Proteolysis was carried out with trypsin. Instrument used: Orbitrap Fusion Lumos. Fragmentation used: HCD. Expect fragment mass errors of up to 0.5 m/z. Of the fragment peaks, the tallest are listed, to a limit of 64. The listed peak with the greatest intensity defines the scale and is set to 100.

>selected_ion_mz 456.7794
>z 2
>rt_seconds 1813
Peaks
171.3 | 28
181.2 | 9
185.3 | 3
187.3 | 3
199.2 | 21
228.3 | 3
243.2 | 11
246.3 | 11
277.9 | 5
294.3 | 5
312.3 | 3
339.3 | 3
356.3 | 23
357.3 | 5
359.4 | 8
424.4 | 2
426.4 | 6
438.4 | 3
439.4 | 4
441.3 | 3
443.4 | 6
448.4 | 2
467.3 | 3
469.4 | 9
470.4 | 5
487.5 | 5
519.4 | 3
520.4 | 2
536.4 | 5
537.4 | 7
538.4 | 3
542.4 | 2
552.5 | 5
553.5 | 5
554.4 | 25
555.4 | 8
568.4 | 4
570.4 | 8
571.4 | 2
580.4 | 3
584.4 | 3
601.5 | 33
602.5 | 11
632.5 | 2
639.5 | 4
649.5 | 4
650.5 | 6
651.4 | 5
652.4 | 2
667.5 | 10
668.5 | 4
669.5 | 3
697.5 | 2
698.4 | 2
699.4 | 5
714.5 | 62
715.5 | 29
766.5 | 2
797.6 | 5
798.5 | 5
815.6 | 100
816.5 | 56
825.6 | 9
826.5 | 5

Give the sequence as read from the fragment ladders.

The 2+ precursor at m/z 456.7794 corresponds to a neutral mass of 911.544 Da.

y series read C-terminus first; origin at water plus a proton (19.018):
y2 246.3: +227.3 = perhaps A + R, or K/Q + V, or L/I + N (order unknown)
y3 359.4: +113.1 = L/I
y4 487.5: +128.1 = K/Q
y5 601.5: +114.0 = N
y6 714.5: +113.0 = L/I
y7 815.6: +101.1 = T
From the end of the y ladder to the whole peptide (MH+): 97.0 = P

b series | from N-terminus | start H+ (1.007):
b2 199.2: +198.2 = perhaps P + T, or V + V (order unknown)
b3 312.3: +113.1 = L/I
b4 426.4: +114.1 = N
b5 554.4: +128.0 = K/Q
b6 667.5: +113.1 = L/I
b7 766.5: +99.0 = V
How far from the last b ion to MH+ minus water? 128.0 = K/Q

Matched peptide: PTINQLVK. Calculated mass: 911.544 Da. Note that the steps do not separate L from I or K from Q.

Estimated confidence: 99%
Fragment annotation: y2 = 246.3 | y3 = 359.4 | y4 = 487.5 | y5 = 601.5 | y6 = 714.5 | y7 = 815.6 | b2 = 199.2 | b3 = 312.3 | b4 = 426.4 | b5 = 554.4 | b6 = 667.5 | b7 = 766.5 | y2-H2O = 228.3 | y5-NH3 = 584.4 | y6-NH3 = 697.5 | y7-H2O = 797.6 | y7-NH3 = 798.5 | b2-H2O = 181.2 | b3-H2O = 294.3 | b5-H2O = 536.4 | b5-NH3 = 537.4 | b6-H2O = 649.5 | b6-NH3 = 650.5 | a2 = 171.3 | a6 = 639.5 | b5-NH3 13C = 538.4 | b5 13C = 555.4 | y5 13C = 602.5 | b6 13C = 668.5 | y6 13C = 715.5 | y7 13C = 816.5